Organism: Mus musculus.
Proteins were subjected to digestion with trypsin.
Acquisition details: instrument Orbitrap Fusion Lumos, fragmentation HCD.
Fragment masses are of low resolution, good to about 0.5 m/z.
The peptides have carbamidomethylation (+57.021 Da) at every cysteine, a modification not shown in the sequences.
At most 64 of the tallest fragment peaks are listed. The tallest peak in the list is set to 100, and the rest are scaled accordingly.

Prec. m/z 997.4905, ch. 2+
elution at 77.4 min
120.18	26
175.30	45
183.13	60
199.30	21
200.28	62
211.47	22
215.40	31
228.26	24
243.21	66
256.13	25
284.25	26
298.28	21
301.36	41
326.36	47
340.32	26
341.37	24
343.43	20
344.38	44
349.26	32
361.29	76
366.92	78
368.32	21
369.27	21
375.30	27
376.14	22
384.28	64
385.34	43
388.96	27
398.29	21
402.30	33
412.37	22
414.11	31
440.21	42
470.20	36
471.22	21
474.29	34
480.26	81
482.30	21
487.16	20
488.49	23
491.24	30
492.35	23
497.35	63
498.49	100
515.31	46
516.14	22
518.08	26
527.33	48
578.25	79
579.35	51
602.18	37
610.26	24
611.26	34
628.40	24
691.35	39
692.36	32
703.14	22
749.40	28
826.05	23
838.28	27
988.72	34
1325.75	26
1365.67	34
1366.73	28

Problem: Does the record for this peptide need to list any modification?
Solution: Yes, record oxidation on M12.

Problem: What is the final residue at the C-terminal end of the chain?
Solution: It is arginine (R).

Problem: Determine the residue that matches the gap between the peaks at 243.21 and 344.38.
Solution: Gap: 101.17 | Match: threonine (T) | Residue mass: 101.05

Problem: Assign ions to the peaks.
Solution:
Imm-F: 120.18
y1: 175.30
a2: 215.40
b2: 243.21
b3-H2O: 326.36
b3: 344.38
y2: 361.29
y3: 474.29
y4: 602.18
y5: 749.40
y13 2+: 826.05
parent-H2O 2+: 988.72
y10: 1325.75

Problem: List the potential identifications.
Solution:
  LETPLDNSVEFM[+15.9949]QIWR 99%